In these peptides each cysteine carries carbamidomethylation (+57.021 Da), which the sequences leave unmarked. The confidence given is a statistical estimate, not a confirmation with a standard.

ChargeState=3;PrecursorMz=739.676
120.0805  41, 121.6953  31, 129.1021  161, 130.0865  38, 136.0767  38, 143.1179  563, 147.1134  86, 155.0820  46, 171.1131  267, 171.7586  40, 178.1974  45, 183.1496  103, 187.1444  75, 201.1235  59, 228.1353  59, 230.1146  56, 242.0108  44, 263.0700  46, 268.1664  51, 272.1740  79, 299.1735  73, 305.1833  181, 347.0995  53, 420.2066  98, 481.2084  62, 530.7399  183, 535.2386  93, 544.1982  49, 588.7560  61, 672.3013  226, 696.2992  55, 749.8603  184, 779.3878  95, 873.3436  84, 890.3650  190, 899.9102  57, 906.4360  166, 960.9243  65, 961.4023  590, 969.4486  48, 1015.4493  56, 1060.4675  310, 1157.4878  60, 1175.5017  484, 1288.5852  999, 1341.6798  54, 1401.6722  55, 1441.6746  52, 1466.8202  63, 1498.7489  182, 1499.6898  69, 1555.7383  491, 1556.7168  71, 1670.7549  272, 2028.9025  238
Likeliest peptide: AVQTM[+15.9949]DGPILDVAW[+31.9898]HDDGTK
How sure: 90%
Alternative assignments: none close
Mods: oxidation on M5 and dioxidation on W14
Theoretical neutral mass: 2216.0056 Da
Bonds covered: 16 of 19
From protein: mRNA export factor (LOC113494401, A0A7E5VJP8)
Position in protein: 65-84
Protein's organism: Trichoplusia ni
Precursor neutral mass: 2216.006 Da
Annotation: y1-H2O = 129.1021, y1-NH3 = 130.0865, a2 = 143.1179, y1 = 147.1134, int(GP) = 155.0820, b2 = 171.1131, int(VQ) = 228.1353, int(QT) = 230.1146, int(M[+15.9949]D) = 263.0700, int(GPI) = 268.1664, b3 = 299.1735, y3 = 305.1833, y4 = 420.2066, y8++ = 481.2084, y9++ = 530.7399, y5 = 535.2386, y6 = 672.3013, y13++ = 749.8603, y7-NH3 = 873.3436, y7 = 890.3650, y8 = 961.4023, y18-NH3++ = 1015.4493, y9 = 1060.4675, y10-H2O = 1157.4878, y10 = 1175.5017, y11 = 1288.5852, y12 = 1401.6722, y14 = 1555.7383, y15 = 1670.7549, y18-H2O = 2028.9025

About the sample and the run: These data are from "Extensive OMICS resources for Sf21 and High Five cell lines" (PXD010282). The study covers Spodoptera frugiperda and Trichoplusia ni. Experimental condition: strain: High Five; material: cells; extract: tryptic peptides, high pH reversed-phase prefractionated; method: MaxQuant Andromeda peak list, HCD FTMS. Protein cleavage by trypsin. Note that fragments of known charge are reported as if singly charged.